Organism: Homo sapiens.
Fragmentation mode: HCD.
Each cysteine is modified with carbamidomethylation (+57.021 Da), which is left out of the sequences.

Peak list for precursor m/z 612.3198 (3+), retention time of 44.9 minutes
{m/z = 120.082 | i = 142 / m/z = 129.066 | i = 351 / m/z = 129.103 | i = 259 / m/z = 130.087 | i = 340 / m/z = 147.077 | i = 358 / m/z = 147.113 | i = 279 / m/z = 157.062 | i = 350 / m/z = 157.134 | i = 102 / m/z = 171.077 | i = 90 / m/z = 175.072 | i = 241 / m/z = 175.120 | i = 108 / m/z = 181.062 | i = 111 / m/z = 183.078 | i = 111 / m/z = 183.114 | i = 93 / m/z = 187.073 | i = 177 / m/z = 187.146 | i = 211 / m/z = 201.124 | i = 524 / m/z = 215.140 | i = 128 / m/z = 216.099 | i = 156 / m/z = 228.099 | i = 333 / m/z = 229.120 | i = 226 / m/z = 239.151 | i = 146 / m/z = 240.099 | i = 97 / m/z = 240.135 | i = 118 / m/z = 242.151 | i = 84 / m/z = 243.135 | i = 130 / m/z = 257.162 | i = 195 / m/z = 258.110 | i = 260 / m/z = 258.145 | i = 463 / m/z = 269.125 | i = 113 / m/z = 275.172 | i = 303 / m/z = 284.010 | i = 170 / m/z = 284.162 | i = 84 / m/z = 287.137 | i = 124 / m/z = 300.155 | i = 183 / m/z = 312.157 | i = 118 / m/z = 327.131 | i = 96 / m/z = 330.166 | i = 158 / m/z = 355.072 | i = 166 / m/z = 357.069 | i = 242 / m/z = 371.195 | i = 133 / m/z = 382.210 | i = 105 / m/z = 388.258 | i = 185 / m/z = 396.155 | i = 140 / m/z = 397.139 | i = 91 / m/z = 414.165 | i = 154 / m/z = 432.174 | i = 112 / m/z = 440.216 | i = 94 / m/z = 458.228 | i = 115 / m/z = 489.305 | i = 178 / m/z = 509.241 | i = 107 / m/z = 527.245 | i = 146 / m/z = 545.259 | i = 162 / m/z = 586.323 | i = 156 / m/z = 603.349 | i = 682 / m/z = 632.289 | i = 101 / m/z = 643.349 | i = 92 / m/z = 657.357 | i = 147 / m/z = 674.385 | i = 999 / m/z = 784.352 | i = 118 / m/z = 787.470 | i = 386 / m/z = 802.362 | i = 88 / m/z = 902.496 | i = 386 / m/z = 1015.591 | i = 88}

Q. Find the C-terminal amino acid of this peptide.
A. It is lysine (K).

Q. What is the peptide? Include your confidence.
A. SSAGELSSTLDLANTLQK
Estimated probability: 0.99

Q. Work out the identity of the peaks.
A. 147.11 = y1, 275.17 = y2, 388.26 = y3, 489.31 = y4, 603.35 = y5, 674.39 = y6, 787.47 = y7, 902.50 = y8, 1015.59 = y9, 175.07 = b2, 432.17 = b5, 545.26 = b6, 632.29 = b7, 129.10 = y1-H2O, 130.09 = y1-NH3, 257.16 = y2-H2O, 258.15 = y2-NH3, 586.32 = y5-NH3, 657.36 = y6-NH3, 157.06 = b2-H2O, 228.10 = b3-H2O, 414.17 = b5-H2O, 527.25 = b6-H2O, 802.36 = b9-H2O, 147.08 = a2, 129.07 = int AG, 183.11 = int LS-H2O, 187.07 = int GE, 187.15 = int TL-CO, 201.12 = int LS, 215.14 = int TL, 216.10 = int NT, 229.12 = int LD, 240.10 = int AGE-H2O, 242.15 = int LQ, 243.14 = int EL, 258.11 = int AGE, 269.13 = int ANT-H2O, 287.14 = int ANT, 300.16 = int GEL, 312.16 = int ELS-H2O, 330.17 = int ELS, 371.20 = int AGEL

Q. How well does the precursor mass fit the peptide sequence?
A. The calculated value is m/z 612.3179, and the resulting error is +3.0 ppm.

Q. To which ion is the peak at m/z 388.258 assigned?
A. m/z 388.258 represents y3, namely the last 3 residues (LQK), charge 1+.